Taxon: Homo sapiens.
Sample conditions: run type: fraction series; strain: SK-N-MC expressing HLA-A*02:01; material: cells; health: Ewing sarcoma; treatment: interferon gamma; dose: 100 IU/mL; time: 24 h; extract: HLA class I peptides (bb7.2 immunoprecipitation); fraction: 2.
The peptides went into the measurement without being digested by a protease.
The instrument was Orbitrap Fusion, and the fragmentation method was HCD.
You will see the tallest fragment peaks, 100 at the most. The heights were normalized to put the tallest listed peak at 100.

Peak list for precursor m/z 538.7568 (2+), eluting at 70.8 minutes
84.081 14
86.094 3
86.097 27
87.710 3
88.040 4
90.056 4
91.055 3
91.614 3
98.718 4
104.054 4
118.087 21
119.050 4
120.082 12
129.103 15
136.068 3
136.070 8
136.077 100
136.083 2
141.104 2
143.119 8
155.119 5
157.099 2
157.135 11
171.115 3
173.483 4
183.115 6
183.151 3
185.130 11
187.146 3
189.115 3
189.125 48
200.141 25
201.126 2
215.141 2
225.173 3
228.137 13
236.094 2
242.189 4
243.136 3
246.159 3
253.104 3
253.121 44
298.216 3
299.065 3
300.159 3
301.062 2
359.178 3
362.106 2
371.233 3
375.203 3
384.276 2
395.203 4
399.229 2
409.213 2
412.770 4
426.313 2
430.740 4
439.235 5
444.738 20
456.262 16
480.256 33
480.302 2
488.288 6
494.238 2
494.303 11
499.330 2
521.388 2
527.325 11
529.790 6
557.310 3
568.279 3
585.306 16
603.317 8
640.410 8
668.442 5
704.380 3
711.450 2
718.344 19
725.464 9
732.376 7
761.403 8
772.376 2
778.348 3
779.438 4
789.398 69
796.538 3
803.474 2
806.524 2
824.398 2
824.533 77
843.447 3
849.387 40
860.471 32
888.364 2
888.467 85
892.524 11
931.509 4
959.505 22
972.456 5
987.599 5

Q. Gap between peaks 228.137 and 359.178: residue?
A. For a gap of 131.041, the match is methionine (M), with residue mass 131.040.

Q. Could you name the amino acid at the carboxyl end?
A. The residue is alanine (A).

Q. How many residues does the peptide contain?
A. The peptide has 9 residues.

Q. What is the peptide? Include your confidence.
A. NLMDDIERA, probability 0.99

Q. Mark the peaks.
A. {"90.056": "y1", "246.159": "y2", "375.203": "y3", "488.288": "y4", "603.317": "y5", "718.344": "y6", "849.387": "y7", "228.137": "b2", "359.178": "b3", "494.238": "b8^2+", "585.306": "y5-H2O", "200.141": "a2", "86.097": "imm. L/I", "88.040": "imm. D", "104.054": "imm. M"}
Likely co-fragmented peptide: RLADEFGVAV, charge 2, m/z 538.79; its peaks: y1 118.087, y2 189.125, b4 456.262, b6 732.376, b7 789.398, b8 888.467, b9 959.505